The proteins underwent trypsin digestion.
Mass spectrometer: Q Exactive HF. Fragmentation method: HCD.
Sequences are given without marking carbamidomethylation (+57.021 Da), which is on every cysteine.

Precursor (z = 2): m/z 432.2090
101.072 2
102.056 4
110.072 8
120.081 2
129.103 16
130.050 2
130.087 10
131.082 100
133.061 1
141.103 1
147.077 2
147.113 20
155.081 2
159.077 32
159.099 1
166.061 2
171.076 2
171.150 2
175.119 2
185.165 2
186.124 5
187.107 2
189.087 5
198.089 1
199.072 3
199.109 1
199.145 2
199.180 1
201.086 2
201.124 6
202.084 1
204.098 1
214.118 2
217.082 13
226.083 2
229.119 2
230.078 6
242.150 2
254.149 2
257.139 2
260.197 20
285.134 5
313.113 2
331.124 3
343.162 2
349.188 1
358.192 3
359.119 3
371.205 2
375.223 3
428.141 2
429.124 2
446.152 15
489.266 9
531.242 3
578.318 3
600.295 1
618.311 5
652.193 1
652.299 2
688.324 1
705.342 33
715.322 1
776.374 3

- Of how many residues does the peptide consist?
  A total of 8 residues.

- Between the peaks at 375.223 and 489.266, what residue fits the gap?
  The separation is 114.043, consistent with asparagine (N) at residue mass 114.043.

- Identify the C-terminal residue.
  Residue: lysine (K).

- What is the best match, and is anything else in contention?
  - SASENDIK (high)

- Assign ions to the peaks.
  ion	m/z
imm(E)	102.06
y1-H2O	129.10
y1-NH3	130.09
a2	131.08
y1	147.11
b2	159.08
int. SE-CO	189.09
int. SE-H2O	199.07
int. DI-CO	201.12
int. ND-CO	202.08
int. SE	217.08
int. DI	229.12
int. ND	230.08
y2	260.20
int. SEN-H2O	313.11
int. SEN	331.12
int. NDI	343.16
int. END	359.12
y3	375.22
int. SEND	446.15
y4	489.27
y5-H2O	600.30
y5	618.31
y6	705.34
y7	776.37

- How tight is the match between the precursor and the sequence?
  The calculated m/z equals 432.2089; accordingly, the error equals +0.3 ppm.

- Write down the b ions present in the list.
  b2.